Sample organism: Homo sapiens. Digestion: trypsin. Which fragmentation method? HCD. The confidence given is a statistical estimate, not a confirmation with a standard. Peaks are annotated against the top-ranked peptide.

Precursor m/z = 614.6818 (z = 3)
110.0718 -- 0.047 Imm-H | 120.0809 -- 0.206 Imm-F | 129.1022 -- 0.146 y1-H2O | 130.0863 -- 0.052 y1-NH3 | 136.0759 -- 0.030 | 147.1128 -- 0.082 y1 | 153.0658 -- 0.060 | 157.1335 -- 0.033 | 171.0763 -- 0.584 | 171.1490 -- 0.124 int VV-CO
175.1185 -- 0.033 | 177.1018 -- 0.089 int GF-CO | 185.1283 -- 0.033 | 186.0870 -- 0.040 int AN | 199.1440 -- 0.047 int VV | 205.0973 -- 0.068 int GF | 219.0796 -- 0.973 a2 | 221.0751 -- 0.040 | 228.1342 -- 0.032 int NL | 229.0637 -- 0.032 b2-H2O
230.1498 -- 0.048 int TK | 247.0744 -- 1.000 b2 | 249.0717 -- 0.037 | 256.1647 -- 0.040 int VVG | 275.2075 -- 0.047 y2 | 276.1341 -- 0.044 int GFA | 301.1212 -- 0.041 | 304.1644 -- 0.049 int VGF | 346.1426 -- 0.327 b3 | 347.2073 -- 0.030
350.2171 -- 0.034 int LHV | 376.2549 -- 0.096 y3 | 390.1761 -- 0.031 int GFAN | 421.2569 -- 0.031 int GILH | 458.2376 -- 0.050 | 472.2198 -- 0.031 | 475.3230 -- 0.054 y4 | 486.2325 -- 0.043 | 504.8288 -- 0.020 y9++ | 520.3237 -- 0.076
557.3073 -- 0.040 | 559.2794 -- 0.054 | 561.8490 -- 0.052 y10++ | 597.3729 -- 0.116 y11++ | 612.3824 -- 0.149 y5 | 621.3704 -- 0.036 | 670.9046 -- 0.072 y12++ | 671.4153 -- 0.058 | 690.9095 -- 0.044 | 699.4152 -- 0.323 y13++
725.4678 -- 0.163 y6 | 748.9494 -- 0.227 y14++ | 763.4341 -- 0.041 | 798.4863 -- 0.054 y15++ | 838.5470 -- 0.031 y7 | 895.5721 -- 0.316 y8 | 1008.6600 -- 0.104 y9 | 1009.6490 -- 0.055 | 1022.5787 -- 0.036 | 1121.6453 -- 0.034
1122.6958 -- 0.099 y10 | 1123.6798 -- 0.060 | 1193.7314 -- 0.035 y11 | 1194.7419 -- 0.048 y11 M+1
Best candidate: DMVVGFANLGILHVTKK
ID confidence: very strong, 99%
Modified residues: none; Protein match: Nuclear factor NF-kappa-B p105 subunit (NFKB1, P19838); Residues: 131-147; Protein's organism: Homo sapiens; Residues the ladder does not order: D1-M2